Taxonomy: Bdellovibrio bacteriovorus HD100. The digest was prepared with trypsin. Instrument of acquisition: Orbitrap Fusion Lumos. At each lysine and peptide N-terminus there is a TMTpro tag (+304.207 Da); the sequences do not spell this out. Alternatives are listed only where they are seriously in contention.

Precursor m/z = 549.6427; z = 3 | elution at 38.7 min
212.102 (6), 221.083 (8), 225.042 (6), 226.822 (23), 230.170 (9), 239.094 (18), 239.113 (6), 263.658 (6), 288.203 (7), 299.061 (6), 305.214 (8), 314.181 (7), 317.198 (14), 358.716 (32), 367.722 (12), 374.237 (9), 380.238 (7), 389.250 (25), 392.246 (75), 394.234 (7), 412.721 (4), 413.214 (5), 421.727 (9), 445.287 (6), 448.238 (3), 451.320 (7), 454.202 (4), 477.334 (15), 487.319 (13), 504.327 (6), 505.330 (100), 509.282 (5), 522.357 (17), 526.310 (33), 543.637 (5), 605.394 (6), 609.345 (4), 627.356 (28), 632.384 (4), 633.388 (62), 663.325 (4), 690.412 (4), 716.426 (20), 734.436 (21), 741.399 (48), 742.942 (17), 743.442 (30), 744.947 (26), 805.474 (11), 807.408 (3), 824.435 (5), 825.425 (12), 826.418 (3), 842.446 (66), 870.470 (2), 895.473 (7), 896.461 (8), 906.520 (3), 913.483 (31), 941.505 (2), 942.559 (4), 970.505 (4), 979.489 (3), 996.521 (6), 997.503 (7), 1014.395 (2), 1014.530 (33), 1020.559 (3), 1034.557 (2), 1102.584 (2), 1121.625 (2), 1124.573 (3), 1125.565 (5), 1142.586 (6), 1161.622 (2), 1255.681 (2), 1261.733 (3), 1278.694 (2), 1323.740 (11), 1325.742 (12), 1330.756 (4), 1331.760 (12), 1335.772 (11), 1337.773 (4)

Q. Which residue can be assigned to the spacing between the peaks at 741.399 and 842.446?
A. Delta = 101.047; match: threonine (T) (residue mass 101.048).

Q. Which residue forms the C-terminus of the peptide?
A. Arginine, i.e. R.

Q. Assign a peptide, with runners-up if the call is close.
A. SIQTATNTHTLR 0.99

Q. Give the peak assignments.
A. 239.113 (internal-TH), 263.658 (y4++), 288.203 (y2), 305.214 (whole tag), 314.181 (y5++), 389.250 (y3), 392.246 (b1), 412.721 (y7-H2O++), 413.214 (y7-NH3++), 421.727 (y7++), 448.238 (y8-H2O++), 454.202 (internal-TNTH), 477.334 (a2), 487.319 (b2-H2O), 505.330 (b2), 509.282 (y4-NH3), 526.310 (y4), 543.637 (parent-H2O+++), 605.394 (a3), 609.345 (y5-H2O), 627.356 (y5), 633.388 (b3), 716.426 (b4-H2O), 734.436 (b4), 741.399 (y6), 805.474 (b5), 824.435 (y7-H2O), 825.425 (y7-NH3), 842.446 (y7), 895.473 (y8-H2O), 896.461 (y8-NH3), 906.520 (b6), 913.483 (y8), 996.521 (y9-H2O), 997.503 (y9-NH3), 1014.530 (y9), 1020.559 (b7), 1124.573 (y10-H2O), 1125.565 (y10-NH3), 1142.586 (y10), 1255.681 (y11)

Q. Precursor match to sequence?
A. The calculated value is m/z 549.6430, and the resulting error is -0.6 ppm.

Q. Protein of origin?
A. Lipoprotein (Bd2371, Q6MKL7), residues 367 to 378.

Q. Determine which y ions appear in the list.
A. y2, y3, y4, y5, y6, y7, y8, y9, y10 and y11.